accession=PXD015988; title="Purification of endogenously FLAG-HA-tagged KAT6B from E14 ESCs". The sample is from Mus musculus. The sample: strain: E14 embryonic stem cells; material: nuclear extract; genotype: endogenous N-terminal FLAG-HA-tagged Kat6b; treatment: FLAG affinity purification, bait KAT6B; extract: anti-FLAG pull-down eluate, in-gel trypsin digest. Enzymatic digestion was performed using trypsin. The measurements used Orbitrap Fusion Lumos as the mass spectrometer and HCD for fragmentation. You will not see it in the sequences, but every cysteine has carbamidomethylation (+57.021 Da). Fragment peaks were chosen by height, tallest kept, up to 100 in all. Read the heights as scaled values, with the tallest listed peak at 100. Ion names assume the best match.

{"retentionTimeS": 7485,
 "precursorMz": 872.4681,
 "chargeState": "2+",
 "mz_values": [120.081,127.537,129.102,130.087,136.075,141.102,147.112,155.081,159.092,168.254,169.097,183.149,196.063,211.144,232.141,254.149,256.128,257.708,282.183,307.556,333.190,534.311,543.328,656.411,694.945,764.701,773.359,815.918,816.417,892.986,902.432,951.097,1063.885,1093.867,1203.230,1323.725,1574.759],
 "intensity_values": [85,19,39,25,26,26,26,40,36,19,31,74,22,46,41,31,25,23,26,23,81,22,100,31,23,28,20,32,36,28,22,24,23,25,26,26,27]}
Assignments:
- 147.112: y1
- 333.190: y2
- 543.328: y4
- 656.411: y5
- 815.918: y14(2+)
- 211.144: b2
- 282.183: b3
- 129.102: y1-H2O
- 130.087: y1-NH3
- 183.149: a2
- 141.102: PA-CO internal
- 169.097: PA internal
- 256.128: PAS internal
- 120.081: imm F
- 159.092: imm W
- 816.417: y14(2+) 13C
Match: LPASFQESLDLPLWK (firm)
PTMs: none
Elemental formula: C83H126N18O23
Backbone bonds with an ion: 7 of 14
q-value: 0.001
Organism: Mus musculus
Precursor neutral mass: 1742.922 Da
Order taken from the database: S4-D10, P12-L13